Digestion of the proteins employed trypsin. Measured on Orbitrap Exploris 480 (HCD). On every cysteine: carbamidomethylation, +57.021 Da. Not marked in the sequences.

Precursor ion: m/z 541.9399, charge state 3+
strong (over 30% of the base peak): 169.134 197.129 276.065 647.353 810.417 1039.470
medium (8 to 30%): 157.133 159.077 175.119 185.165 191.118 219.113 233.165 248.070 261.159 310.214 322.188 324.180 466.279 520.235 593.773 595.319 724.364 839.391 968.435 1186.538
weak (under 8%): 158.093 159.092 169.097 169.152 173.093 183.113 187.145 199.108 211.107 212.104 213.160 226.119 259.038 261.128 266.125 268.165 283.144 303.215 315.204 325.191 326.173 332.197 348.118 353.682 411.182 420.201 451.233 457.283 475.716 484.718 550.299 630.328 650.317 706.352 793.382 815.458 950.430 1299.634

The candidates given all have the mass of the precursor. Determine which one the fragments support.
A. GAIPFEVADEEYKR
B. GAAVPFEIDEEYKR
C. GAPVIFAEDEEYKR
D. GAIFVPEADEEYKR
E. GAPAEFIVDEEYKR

C, which is GAPVIFAEDEEYKR. b and y ion matches: 7 for A, 7 for B, 17 for C, 9 for D and 8 for E.

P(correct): 99%
Annotated peaks:
y1-NH3 158.093
y1 175.119
b3 226.119
internal-APV 268.165
y2 303.215
internal-PVI 310.214
b4 325.191
internal-IFA 332.197
y5-H2O++ 353.682
y6++ 420.201
internal-PVIF 457.283
y3 466.279
y7-H2O++ 475.716
y7++ 484.718
y8++ 520.235
y9++ 593.773
y4 595.319
y10++ 650.317
y5-H2O 706.352
y5 724.364
y6 839.391
y7-H2O 950.430
y7 968.435
y8 1039.470
y9 1186.538
y10 1299.634